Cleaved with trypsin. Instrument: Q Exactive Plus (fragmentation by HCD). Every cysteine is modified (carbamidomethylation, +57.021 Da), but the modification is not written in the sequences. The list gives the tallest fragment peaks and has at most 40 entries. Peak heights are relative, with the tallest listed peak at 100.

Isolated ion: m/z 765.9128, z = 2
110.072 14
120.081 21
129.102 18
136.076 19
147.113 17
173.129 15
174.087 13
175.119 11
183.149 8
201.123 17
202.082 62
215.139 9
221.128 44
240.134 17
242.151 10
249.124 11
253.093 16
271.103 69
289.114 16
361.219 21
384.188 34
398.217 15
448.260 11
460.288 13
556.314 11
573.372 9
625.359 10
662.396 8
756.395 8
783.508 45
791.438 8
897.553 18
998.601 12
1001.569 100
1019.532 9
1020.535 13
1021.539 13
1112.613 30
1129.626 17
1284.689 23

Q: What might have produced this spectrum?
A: NSSIQPIETLAMVK
Est. probability: 0.99
Lower-ranked matches: none found

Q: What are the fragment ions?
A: y1 = 147.113; y4 = 448.260; y6 = 662.396; y7 = 791.438; y9 = 1001.569; y10 = 1129.626; b2 = 202.082; b3 = 289.114; y1-H2O = 129.102; y10-NH3 = 1112.613; y10-H2O²⁺ = 556.314; b3-H2O = 271.103; b4-H2O = 384.188; a2 = 174.087; int SI-CO = 173.129; int SI = 201.123; int TL = 215.139; int IQ = 242.151; int PIETLA = 625.359